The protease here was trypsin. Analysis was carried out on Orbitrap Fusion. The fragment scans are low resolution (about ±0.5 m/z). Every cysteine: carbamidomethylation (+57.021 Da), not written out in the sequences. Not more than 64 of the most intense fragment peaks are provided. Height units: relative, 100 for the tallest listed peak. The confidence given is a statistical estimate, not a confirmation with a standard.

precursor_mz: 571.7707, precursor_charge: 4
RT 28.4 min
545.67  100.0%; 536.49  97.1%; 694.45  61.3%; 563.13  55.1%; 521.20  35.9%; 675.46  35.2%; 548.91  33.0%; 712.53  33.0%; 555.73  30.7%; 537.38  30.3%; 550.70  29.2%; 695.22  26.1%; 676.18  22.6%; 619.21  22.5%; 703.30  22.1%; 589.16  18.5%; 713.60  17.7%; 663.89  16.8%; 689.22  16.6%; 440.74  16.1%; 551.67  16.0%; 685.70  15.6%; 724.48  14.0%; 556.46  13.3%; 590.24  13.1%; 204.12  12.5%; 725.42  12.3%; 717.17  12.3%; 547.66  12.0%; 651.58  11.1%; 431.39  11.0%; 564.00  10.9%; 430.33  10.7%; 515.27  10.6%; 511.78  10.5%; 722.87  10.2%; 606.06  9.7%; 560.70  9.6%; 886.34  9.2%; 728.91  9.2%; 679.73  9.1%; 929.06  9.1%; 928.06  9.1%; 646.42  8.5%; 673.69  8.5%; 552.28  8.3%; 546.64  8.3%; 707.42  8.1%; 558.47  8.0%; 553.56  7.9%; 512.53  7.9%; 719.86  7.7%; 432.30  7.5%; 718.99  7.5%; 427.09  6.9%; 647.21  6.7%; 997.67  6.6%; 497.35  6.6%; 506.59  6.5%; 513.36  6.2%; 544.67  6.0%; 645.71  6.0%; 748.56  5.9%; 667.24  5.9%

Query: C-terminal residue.
Lysine, symbol K.

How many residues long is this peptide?
Length: 20 residues.

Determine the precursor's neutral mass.
The neutral mass is 2283.054 Da, from (m/z − 1.00728) × 4.

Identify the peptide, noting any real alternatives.
* M[Oxidation]NAHTATHLDAPFHFFPEGK - firm

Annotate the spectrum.
y(2) 204.12, y(4) 430.33, y(6) 724.48, y(9)^2 553.56, y(10)^2 589.16, y(11)^2 646.42, y(18)^3 675.46, b(8)^2 440.74, b(9)^2 497.35, b(13)^2 712.53, b(14)^3 521.20, b(16)^2 928.06, b(16)^3 619.21, b(10)-H2O^2 545.67, y(7)^2 or y(11)^3 431.39, y(17)^3 or b(17)^3 651.58, y(12)^2 or b(13)-H2O^2 703.30

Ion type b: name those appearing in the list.
b8, b9, b13, b14 and b16.

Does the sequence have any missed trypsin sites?
It has none.

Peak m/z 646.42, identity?
The ion observed at m/z 646.42 is y(11)^2. It represents the last 11 residues (DAPFHFFPEGK), charge 2+.